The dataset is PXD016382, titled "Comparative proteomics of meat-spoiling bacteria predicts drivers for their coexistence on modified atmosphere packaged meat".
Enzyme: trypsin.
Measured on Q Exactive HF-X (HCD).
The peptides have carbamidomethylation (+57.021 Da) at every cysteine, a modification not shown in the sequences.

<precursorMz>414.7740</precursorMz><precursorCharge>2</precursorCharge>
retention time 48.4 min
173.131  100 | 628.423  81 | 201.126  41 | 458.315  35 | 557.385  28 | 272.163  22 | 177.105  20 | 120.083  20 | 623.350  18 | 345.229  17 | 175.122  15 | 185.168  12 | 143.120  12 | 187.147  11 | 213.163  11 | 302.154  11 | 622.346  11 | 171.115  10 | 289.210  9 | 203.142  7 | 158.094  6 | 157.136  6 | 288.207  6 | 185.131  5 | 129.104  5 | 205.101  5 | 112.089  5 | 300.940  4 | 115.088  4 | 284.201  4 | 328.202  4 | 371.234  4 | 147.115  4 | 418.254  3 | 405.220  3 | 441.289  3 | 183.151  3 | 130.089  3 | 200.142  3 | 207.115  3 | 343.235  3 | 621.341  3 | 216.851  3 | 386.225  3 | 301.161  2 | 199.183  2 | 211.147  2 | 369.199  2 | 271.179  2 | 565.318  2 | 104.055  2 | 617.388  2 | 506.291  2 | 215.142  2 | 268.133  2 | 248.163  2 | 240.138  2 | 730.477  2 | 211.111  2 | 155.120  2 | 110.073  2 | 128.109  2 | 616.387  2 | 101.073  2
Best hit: SLAVIGLR
Chance of being right: 0.99
Mods: none | Molecular formula: C37H69N11O10 | Mass error: +12.7 ppm | Share of listed intensity explained: 69% | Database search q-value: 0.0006 | Protein: histidine kinase (kdpD, A0A1D2KNF9) | Protein positions: 614-621 | Stretches of unproven order: S1-L2
What each peak is:
173.131  100 (a2) | 628.423  81 (y6) | 201.126  41 (b2) | 458.315  35 (y4) | 557.385  28 (y5) | 272.163  22 (b3) | 177.105  20 (?) | 120.083  20 (?) | 623.350  18 (?) | 345.229  17 (y3) | 175.122  15 (y1) | 185.168  12 (VI-CO internal) | 143.120  12 (AV-CO internal) | 187.147  11 (?) | 213.163  11 (VI internal) | 302.154  11 (?) | 622.346  11 (?) | 171.115  10 (AV internal) | 289.210  9 (?) | 203.142  7 (?) | 158.094  6 (y1-NH3) | 157.136  6 (LA-CO internal) | 288.207  6 (y2) | 185.131  5 (LA internal) | 129.104  5 (?) | 205.101  5 (?) | 112.089  5 (R-NH3 immonium) | 300.940  4 (?) | 115.088  4 (?) | 284.201  4 (LAV internal) | 328.202  4 (y3-NH3) | 371.234  4 (b4) | 147.115  4 (?) | 418.254  3 (?) | 405.220  3 (?) | 441.289  3 (y4-NH3) | 183.151  3 (?) | 130.089  3 (?) | 200.142  3 (?) | 207.115  3 (?) | 343.235  3 (?) | 621.341  3 (?) | 216.851  3 (?) | 386.225  3 (?) | 301.161  2 (?) | 199.183  2 (?) | 211.147  2 (?) | 369.199  2 (?) | 271.179  2 (y2-NH3) | 565.318  2 (?) | 104.055  2 (?) | 617.388  2 (?) | 506.291  2 (?) | 215.142  2 (?) | 268.133  2 (?) | 248.163  2 (?) | 240.138  2 (?) | 730.477  2 (?) | 211.111  2 (?) | 155.120  2 (?) | 110.073  2 (?) | 128.109  2 (?) | 616.387  2 (?) | 101.073  2 (?)